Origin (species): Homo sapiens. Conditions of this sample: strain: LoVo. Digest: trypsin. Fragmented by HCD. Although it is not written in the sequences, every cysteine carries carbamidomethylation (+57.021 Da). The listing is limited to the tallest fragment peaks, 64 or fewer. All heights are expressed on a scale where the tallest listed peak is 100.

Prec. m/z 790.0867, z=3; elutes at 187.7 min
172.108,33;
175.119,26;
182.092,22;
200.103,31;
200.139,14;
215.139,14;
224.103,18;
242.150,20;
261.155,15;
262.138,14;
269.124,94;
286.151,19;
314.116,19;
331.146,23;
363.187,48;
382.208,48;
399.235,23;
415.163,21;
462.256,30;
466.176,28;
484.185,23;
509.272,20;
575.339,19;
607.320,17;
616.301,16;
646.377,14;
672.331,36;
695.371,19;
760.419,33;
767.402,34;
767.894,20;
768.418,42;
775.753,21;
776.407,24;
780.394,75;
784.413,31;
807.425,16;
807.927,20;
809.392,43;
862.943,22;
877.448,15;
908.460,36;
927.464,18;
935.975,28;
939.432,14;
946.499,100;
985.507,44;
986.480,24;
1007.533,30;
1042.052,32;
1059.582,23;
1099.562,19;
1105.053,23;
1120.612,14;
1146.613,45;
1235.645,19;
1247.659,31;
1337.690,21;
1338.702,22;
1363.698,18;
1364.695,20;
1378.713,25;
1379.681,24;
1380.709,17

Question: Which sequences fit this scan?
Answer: (carb)-KNLVEQHIQDIVVHYTFNK (confident, 99%)

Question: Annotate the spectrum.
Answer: 172.108 b1, 261.155 y2, 269.124 b2-NH3, 286.151 b2, 382.208 b3-NH3, 399.235 b3, 509.272 y4, 616.301 b10-NH3²⁺, 672.331 y5, 784.413 parent-NH3³⁺, 807.425 y13²⁺, 807.927 y13²⁺+i, 809.392 y6, 862.943 y14-NH3²⁺, 908.460 y7, 927.464 y15-NH3²⁺, 935.975 y15²⁺, 985.507 y16²⁺, 1007.533 y8, 1042.052 y17²⁺, 1120.612 y9, 1235.645 y10, 1363.698 y11, 1364.695 y11+i

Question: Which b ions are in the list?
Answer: b1, b2 and b3.